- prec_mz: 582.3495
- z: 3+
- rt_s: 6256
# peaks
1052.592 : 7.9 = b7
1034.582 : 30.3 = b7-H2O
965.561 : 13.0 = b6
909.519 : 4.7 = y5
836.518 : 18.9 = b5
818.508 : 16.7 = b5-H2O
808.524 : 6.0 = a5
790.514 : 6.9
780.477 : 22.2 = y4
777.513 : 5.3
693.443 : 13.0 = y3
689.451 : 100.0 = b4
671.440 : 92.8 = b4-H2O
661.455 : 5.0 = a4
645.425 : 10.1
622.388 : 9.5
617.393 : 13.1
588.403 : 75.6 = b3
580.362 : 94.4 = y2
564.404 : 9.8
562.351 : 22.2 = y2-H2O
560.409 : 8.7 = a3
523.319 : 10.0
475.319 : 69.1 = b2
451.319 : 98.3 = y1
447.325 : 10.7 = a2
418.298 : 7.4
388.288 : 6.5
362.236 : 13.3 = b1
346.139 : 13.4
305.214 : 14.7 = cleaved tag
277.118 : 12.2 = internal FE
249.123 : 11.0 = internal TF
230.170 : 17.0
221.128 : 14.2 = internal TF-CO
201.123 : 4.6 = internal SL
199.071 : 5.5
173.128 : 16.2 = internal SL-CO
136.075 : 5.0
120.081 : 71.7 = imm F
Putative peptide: [TMTpro]-GLITFESLEK[TMTpro]
Probability: 99%
Chemical formula: C68[13C]14H135N13[15N]4O23; Explained intensity: 88%; Backbone bonds with an ion: 9 of 9; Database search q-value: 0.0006; Protein: Plasminogen receptor (KT) (Plgrkt, Q9D3P8); Position in protein: 126-135; Measured neutral mass: 1744.027 Da; Residues the ladder does not order: none

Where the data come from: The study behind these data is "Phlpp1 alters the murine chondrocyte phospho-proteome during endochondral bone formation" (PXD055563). Sample origin: Mus musculus. Conditions of this sample: material: chondrocytes; extract: total protein (unenriched); fraction: 12. For digestion, trypsin was used. Instrument used: Orbitrap Fusion Lumos.